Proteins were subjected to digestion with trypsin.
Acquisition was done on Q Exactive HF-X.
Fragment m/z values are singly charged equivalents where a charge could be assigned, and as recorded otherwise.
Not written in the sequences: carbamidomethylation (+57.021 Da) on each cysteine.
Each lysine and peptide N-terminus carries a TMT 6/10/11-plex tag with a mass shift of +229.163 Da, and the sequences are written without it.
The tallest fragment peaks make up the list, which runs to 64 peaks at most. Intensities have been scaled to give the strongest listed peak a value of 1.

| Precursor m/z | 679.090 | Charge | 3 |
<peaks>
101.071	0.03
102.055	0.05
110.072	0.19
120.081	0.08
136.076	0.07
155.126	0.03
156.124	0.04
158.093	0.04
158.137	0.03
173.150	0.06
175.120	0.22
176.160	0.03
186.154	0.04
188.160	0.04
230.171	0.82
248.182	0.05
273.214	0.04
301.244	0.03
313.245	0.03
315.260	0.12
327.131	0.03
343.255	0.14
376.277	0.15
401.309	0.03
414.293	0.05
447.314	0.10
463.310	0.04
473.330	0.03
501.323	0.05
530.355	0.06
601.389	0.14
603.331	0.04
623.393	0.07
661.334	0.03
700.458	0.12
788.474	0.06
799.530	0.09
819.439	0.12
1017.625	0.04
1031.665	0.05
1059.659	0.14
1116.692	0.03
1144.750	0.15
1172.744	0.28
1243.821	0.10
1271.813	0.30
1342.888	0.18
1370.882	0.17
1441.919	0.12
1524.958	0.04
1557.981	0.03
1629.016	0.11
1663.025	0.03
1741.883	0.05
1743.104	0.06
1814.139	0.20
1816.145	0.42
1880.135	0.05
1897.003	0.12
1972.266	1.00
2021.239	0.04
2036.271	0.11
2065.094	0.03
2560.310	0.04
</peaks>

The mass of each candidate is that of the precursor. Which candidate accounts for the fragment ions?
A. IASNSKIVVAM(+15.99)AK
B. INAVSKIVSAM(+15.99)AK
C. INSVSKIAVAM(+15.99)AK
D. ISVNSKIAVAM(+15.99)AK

Result: A, IASNSKIVVAM(+15.99)AK.

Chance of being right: 0.99
Fragment annotation: 230.171 -> tag ion | 315.260 -> a1 | 343.255 -> b1 | 376.277 -> y1 | 414.293 -> b2 | 447.314 -> y2 | 473.330 -> a3 | 501.323 -> b3 | 530.355 -> y3-CH4SO | 601.389 -> y4-CH4SO | 700.458 -> y5-CH4SO | 799.530 -> y6-CH4SO | 1031.665 -> a6 | 1059.659 -> b6 | 1144.750 -> a7 | 1172.744 -> b7 | 1243.821 -> a8 | 1271.813 -> b8 | 1342.888 -> a9 | 1370.882 -> b9 | 1441.919 -> b10 | 1524.958 -> b11-CH4SO | 1557.981 -> y11-CH4SO | 1629.016 -> y12-CH4SO